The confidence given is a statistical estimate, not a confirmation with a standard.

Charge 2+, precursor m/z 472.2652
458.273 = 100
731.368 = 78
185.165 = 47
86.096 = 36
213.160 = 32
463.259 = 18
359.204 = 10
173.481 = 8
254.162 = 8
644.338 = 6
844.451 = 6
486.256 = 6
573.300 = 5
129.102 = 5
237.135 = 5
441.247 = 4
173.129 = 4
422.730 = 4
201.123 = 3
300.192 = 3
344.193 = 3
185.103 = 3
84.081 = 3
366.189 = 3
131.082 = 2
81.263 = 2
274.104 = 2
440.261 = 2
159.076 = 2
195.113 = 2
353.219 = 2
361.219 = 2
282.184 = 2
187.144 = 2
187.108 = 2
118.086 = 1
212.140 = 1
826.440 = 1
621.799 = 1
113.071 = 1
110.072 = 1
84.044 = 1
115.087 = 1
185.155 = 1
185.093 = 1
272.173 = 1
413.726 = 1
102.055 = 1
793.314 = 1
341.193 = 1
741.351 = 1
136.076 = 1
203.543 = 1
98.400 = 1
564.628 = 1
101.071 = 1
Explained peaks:
m/z 118.086: y1
m/z 361.219: y3
m/z 458.273: y4
m/z 573.300: y5
m/z 644.338: y6
m/z 731.368: y7
m/z 366.189: y7^2+
m/z 844.451: y8
m/z 422.730: y8^2+
m/z 213.160: b2
m/z 300.192: b3
m/z 486.256: b5
m/z 826.440: b8
m/z 413.726: b8^2+
m/z 187.108: y2-H2O
m/z 344.193: y3-NH3
m/z 440.261: y4-H2O
m/z 441.247: y4-NH3
m/z 282.184: b3-H2O
m/z 353.219: b4-H2O
m/z 185.165: a2
m/z 463.259: p-H2O^2+
m/z 131.082: int. SA-CO
m/z 159.076: int. SA
m/z 173.129: int. LS-CO
m/z 201.123: int. LS
m/z 254.162: int. PR
m/z 274.104: int. SAD
m/z 341.193: int. PRS
m/z 86.096: imm L/I
Plausible peptides:
#1 VLSADPRSV, 99%
Theoretical neutral mass: 942.5134 Da
Precursor error: +2.5 ppm
Explained intensity: 86%
Cleavages seen: 7 of 8
From protein: tRNA (adenine(37)-N6)-methyltransferase (TRMO, Q9BU70)
Location: 378-386
Residues the ladder does not order: R7-S8

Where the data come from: The sample derives from Homo sapiens. Experimental condition: run type: fraction series; strain: SK-N-MC expressing HLA-A*02:01; material: cells; health: Ewing sarcoma; treatment: interferon gamma; dose: 100 IU/mL; time: 24 h; extract: HLA class I peptides (bb7.2 immunoprecipitation); fraction: 2. A protease was not used on the sample before the peptides were measured. Acquisition details: instrument Orbitrap Fusion, fragmentation HCD.